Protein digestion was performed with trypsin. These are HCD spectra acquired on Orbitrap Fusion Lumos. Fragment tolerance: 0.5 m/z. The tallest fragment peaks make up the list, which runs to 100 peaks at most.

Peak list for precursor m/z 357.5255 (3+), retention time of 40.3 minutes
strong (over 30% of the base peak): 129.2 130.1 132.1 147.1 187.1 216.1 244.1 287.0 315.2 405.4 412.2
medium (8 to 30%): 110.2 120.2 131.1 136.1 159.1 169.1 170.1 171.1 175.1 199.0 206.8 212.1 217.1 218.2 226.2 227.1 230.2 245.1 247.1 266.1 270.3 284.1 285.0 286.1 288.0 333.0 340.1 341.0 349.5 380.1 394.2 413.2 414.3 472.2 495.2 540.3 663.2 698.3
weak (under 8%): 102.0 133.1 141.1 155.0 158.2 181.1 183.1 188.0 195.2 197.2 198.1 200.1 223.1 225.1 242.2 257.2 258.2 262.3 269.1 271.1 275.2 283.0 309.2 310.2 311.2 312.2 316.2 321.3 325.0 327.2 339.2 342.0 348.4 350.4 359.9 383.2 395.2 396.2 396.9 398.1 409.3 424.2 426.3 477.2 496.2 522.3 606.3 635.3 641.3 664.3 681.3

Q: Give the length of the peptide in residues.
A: 10 residues in total.

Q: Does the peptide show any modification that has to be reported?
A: No modification to report.

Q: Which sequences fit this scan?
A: GWEGTKPPAK 99%

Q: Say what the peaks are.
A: 129.2 = y1-H2O+; 412.2 = y4+; 216.1 = a2+; 244.1 = b2+; 147.1 = y1+; 315.2 = y3+; 413.2 = y4+ 13C; 159.1 = imm. W; 394.2 = y4-H2O+; 226.2 = b2-H2O+; 540.3 = y5+; 266.1 = b5++; 698.3 = y7+